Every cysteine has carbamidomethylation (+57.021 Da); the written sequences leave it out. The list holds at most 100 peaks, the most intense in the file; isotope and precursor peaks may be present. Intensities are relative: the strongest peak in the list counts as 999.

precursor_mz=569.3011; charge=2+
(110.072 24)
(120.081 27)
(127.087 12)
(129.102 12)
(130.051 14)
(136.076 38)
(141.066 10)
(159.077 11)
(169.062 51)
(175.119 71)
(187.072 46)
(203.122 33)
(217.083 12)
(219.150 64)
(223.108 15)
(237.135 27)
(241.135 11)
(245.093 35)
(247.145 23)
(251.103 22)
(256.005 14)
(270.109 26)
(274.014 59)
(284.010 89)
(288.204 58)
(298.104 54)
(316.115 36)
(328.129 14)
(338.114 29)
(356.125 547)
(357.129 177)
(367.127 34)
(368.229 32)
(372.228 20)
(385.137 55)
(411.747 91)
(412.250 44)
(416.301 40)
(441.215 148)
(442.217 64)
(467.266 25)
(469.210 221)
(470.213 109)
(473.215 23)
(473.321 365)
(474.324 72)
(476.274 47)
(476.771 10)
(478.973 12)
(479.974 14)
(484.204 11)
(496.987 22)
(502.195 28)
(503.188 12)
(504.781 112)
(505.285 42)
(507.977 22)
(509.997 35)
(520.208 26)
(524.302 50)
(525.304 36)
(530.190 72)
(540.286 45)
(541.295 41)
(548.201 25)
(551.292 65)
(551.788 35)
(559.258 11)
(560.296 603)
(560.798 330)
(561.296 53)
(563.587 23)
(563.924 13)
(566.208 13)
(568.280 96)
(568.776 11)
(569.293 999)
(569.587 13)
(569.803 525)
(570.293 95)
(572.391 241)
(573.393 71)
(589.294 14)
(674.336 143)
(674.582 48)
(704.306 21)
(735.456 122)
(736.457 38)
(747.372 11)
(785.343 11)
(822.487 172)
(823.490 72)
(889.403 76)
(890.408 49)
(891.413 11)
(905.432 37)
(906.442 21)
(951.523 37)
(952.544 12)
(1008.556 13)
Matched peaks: 175.12 y1; 288.20 y2; 416.30 y3; 473.32 y4; 572.39 y5; 735.46 y6; 368.23 y6^2; 822.49 y7; 411.75 y7^2; 951.52 y8; 476.27 y8^2; 1008.56 y9; 504.78 y9^2; 187.07 b2; 316.12 b3; 566.21 b5; 467.27 y8-H2O^2; 169.06 b2-H2O; 298.10 b3-H2O; 385.14 b4-H2O; 548.20 b5-H2O; 159.08 a2; 560.30 precursor-H2O^2; 217.08 internal-ES; 223.11 internal-SY-CO; 251.10 internal-SY; 136.08 imm(Y); 412.25 y7^2+i; 474.32 y4+i; 505.29 y9^2+i; 560.80 precursor-H2O^2+i; 561.30 precursor-H2O^2+2i; 573.39 y5+i; 736.46 y6+i; 823.49 y7+i
Match: EGESYVGKLR, probability 99%
Elemental formula: C49H80N14O17
Calculated monoisotopic mass: 1136.5826 Da
Precursor error: +4.4 ppm
Explained intensity: 40%
Bond coverage: 9 of 9
Observed mass: 1136.588 Da
Residues whose order the peaks leave open: none

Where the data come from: Taxon: Homo sapiens. Cleaved with trypsin. Fragmentation was carried out by HCD.